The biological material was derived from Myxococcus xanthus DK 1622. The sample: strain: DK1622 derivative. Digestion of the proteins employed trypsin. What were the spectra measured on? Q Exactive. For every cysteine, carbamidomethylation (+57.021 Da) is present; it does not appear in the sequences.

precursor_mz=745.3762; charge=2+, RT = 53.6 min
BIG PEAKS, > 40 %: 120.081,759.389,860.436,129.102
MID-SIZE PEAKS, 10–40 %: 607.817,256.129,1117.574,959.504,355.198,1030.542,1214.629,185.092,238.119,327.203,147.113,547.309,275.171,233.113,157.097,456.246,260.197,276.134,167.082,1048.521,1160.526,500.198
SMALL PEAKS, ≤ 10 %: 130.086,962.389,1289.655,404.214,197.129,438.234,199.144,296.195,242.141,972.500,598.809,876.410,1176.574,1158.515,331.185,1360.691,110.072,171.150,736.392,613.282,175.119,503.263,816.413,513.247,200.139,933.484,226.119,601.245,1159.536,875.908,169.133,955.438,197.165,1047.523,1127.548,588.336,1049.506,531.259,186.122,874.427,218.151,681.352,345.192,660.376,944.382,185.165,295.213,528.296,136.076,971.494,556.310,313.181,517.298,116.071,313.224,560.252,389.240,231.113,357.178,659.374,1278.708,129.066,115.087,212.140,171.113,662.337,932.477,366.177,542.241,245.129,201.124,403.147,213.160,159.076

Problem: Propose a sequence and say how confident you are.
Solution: AGFPSAVTPDSAELK
Confidence in the match: very likely, 90%

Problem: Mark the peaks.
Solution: F immonium (120.081), b_2 (129.066), y_1-H2O (129.102), y_1-NH3 (130.086), y_1 (147.113), PS-CO internal (157.097), SA internal (159.076), PS-H2O internal (167.082), AV internal (171.113), PS internal (185.092), VT internal (201.124), PSA-H2O internal (238.119), FP internal (245.129), PSA internal (256.129), y_2 (260.197), b_3 (276.134), PSAV internal (355.198), y_3 (389.240), DSAE internal (403.147), PSAVT internal (456.246), PDSAE internal (500.198), a_6 (503.263), b_6-H2O (513.247), b_6 (531.259), y_5 (547.309), y_12-H2O++ (598.809), y_12++ (607.817), PDSAEL internal (613.282), y_6 (662.337), y_13++ (681.352), y_7 (759.389), y_8 (860.436), y_9 (959.504), y_10 (1030.542), y_11 (1117.574), y_12 (1214.629)
Looks chimeric with: KALQDCLAALEGAK (2+, m/z 744.40): b_2 (200.139), y_2 (218.151), y_3 (275.171), b_3 (313.224), y_4 (404.214), y_5 (517.298), b_5 (556.310), y_6 (588.336), y_7 (659.374), b_9 (971.494)